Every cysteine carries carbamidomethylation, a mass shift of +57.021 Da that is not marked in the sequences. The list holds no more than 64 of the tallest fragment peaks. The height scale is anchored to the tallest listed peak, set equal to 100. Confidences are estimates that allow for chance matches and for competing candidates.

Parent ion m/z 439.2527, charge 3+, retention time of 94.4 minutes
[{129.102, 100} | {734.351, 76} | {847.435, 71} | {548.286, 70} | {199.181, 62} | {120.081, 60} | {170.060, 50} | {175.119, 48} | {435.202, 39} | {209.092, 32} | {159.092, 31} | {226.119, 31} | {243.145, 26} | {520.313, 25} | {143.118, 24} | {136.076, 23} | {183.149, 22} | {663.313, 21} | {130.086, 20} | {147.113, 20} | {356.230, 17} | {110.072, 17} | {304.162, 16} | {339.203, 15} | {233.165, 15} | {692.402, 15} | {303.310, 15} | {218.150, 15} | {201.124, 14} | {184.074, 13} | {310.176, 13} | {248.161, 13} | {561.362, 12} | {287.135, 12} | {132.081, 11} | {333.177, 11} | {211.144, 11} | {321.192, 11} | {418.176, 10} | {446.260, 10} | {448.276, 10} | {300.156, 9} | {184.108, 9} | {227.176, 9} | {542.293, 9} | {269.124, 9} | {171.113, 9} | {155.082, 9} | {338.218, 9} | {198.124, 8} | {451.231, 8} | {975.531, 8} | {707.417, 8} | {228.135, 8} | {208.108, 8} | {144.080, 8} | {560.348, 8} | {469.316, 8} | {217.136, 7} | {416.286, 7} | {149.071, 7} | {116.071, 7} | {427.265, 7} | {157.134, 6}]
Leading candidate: LLNKLADLMER (secure, 99%)
Calculated mass: 1314.7330 Da
Precursor mass error: +2.5 ppm
Cleavages seen: 9 of 10
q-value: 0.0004
Ion assignments:
[{129.102, 100} = n/a | {734.351, 76} = y6 | {847.435, 71} = y7 | {548.286, 70} = y4 | {199.181, 62} = a2 | {120.081, 60} = n/a | {170.060, 50} = n/a | {175.119, 48} = y1 | {435.202, 39} = y3 | {209.092, 32} = n/a | {159.092, 31} = n/a | {226.119, 31} = n/a | {243.145, 26} = n/a | {520.313, 25} = n/a | {143.118, 24} = n/a | {136.076, 23} = n/a | {183.149, 22} = n/a | {663.313, 21} = y5 | {130.086, 20} = n/a | {147.113, 20} = n/a | {356.230, 17} = int. LNK | {110.072, 17} = n/a | {304.162, 16} = y2 | {339.203, 15} = n/a | {233.165, 15} = n/a | {692.402, 15} = n/a | {303.310, 15} = n/a | {218.150, 15} = n/a | {201.124, 14} = n/a | {184.074, 13} = n/a | {310.176, 13} = n/a | {248.161, 13} = n/a | {561.362, 12} = n/a | {287.135, 12} = y2-NH3 | {132.081, 11} = n/a | {333.177, 11} = n/a | {211.144, 11} = n/a | {321.192, 11} = n/a | {418.176, 10} = y3-NH3 | {446.260, 10} = n/a | {448.276, 10} = n/a | {300.156, 9} = int. LAD | {184.108, 9} = n/a | {227.176, 9} = b2 | {542.293, 9} = n/a | {269.124, 9} = n/a | {171.113, 9} = n/a | {155.082, 9} = n/a | {338.218, 9} = n/a | {198.124, 8} = n/a | {451.231, 8} = n/a | {975.531, 8} = y8 | {707.417, 8} = n/a | {228.135, 8} = n/a | {208.108, 8} = n/a | {144.080, 8} = n/a | {560.348, 8} = n/a | {469.316, 8} = b4 | {217.136, 7} = n/a | {416.286, 7} = n/a | {149.071, 7} = n/a | {116.071, 7} = n/a | {427.265, 7} = int. NKLA | {157.134, 6} = n/a]

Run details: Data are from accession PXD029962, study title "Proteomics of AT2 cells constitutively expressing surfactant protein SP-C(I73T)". The sample was taken from Mus musculus. Sample conditions: strain: C57BL/6J; material: isolated lung alveolar type 2 cells; genotype: wild type (WT/CreERT). Digestion: trypsin. MS instrument: Q Exactive HF | fragmentation: HCD.